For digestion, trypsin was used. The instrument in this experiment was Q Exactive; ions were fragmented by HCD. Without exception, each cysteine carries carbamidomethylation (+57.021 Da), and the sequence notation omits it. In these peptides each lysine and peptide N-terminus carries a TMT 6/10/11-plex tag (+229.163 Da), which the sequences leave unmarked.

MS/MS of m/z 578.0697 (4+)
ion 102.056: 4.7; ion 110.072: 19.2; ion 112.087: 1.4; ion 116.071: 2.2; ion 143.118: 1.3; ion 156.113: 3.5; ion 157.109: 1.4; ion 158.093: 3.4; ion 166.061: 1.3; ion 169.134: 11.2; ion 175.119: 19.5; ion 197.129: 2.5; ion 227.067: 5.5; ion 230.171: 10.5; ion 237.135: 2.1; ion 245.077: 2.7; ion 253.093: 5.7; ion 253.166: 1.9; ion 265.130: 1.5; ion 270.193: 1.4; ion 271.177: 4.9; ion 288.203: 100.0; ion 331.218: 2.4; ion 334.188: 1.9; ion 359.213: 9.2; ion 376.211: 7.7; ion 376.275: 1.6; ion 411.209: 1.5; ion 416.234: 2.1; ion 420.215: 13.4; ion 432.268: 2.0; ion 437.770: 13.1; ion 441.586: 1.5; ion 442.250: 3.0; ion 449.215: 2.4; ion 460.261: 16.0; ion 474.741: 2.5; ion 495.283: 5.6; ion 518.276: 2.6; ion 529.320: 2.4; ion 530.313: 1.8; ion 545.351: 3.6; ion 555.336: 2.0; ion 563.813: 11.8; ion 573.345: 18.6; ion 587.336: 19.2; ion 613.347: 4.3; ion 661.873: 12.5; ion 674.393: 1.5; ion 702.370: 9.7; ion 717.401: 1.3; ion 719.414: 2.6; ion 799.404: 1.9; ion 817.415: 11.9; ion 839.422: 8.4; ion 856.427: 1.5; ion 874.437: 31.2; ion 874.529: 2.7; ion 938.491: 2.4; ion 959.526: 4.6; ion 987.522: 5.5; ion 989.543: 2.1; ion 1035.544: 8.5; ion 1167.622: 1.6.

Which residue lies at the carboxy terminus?
Arginine, written R.

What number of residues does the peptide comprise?
17 residues long.

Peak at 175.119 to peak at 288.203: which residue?
The interval measures 113.084 and matches leucine or isoleucine (L/I), residue mass 113.084.

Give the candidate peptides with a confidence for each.
ETLEDGLPVHDGKGDIR
Probability: 0.98
Other candidates: none

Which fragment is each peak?
175.119 = y1, 288.203 = y2, 874.529 = y6, 437.770 = y6^2, 495.283 = y7^2, 563.813 = y8^2, 376.211 = y8^3, 613.347 = y9^2, 661.873 = y10^2, 441.586 = y10^3, 359.213 = b1, 460.261 = b2, 573.345 = b3, 817.415 = b5, 874.437 = b6, 987.522 = b7, 157.109 = y1-18, 158.093 = y1-17, 270.193 = y2-18, 271.177 = y2-17, 442.250 = b2-18, 555.336 = b3-18, 799.404 = b5-18, 856.427 = b6-18, 331.218 = a1, 432.268 = a2, 545.351 = a3, 959.526 = a7, 169.134 = int. PV-28, 197.129 = int. PV, 227.067 = int. ED-18, 237.135 = int. VH, 245.077 = int. ED, 253.093 = int. HD, 334.188 = int. PVH, 449.215 = int. PVHD, 530.313 = int. DGK, 587.336 = int. DGKG, 102.056 = immonium E, 110.072 = immonium H, 112.087 = immonium R-17, 230.171 = cleaved tag